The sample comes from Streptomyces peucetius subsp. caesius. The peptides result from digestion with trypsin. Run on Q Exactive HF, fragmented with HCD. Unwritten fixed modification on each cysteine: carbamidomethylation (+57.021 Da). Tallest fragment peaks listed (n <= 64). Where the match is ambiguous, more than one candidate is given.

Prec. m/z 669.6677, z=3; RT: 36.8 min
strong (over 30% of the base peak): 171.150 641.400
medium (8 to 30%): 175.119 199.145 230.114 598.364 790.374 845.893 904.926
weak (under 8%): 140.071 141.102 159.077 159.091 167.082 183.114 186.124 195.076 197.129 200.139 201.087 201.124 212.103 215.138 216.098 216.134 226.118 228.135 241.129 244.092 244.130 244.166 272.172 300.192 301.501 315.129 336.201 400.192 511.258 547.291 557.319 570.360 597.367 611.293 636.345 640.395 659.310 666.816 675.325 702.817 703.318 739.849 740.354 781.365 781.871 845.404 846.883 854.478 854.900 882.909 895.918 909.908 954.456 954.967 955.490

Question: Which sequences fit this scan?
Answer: VVTQTEQAETMLEESRR, 0.99

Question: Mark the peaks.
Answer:
171.150 a2
175.119 y1
199.145 b2
300.192 b3
511.258 y8 2+
547.291 y4
611.293 y10 2+
659.310 y5-NH3
666.816 y11-NH3 2+
675.325 y11 2+
739.849 y12 2+
740.354 y12 2+ isotope
781.365 y13-H2O 2+
781.871 y13-H2O 2+ isotope
790.374 y13 2+
845.404 y14-H2O 2+
845.893 y14-NH3 2+
895.918 y15-H2O 2+
904.926 y15 2+
954.456 y16 2+

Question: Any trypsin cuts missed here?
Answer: Yes, 1: after R16.

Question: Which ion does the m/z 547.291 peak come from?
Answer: m/z 547.291 corresponds to y4, i.e. the last 4 residues (ESRR), charge 1+.

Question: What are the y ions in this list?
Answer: y1, y4, y8, y10, y11, y12, y13, y15 and y16.

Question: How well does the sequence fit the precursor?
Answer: The theoretical value, m/z 669.6652, yields a relative error of +3.7 ppm.